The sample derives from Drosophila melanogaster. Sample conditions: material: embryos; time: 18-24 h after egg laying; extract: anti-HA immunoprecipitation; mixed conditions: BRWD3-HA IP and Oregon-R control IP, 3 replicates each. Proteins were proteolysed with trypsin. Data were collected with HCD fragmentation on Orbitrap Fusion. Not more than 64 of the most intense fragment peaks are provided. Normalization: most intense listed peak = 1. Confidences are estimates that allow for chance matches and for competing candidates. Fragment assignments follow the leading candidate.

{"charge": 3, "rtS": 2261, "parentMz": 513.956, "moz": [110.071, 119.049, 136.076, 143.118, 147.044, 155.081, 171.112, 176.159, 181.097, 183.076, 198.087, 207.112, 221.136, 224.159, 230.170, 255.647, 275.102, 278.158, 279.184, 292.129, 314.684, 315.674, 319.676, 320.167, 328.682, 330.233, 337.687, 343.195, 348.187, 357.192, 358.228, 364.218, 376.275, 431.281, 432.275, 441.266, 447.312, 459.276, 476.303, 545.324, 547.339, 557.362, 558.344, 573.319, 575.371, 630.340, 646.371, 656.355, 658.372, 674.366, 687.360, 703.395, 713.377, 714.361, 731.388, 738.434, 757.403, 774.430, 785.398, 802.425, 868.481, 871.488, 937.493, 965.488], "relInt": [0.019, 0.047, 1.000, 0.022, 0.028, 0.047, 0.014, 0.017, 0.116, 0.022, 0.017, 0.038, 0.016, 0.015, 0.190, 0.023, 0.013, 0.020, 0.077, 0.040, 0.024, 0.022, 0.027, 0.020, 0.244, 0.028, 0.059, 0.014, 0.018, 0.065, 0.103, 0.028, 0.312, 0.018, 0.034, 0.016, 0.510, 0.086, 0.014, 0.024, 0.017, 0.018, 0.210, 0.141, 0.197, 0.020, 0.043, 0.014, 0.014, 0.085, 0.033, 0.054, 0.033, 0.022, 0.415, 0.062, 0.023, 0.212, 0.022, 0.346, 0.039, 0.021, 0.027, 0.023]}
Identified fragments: imm. Y at 136.076, y2 2+ at 224.159, intact tag at 230.170, internal YQ at 292.129, a1 at 330.233, b1 at 358.228, y1 at 376.275, a2 at 431.281, b2-H2O at 441.266, y2 at 447.312, b2 at 459.276, a3 at 545.324, y3-H2O at 557.362, y3-NH3 at 558.344, b3 at 573.319, y3 at 575.371, a4 at 646.371, b4-H2O at 656.355, b4 at 674.366, a5 at 703.395, b5-H2O at 713.377, b5-NH3 at 714.361, b5 at 731.388, y4 at 738.434, a6 at 774.430, b6-NH3 at 785.398, b6 at 802.425, a7 at 937.493, b7 at 965.488
Ranking:
1. [TMT6plex]-QTNTGAYQAK[TMT6plex] 0.99
Chemical formula: C61[13C]8H112N16[15N]2O21
Cleavages seen: 9 of 9
From protein: Dolichyl-diphosphooligosaccharide--protein glycosyltransferase 48 kDa subunit (Ost48, Q24319)
Species: Drosophila melanogaster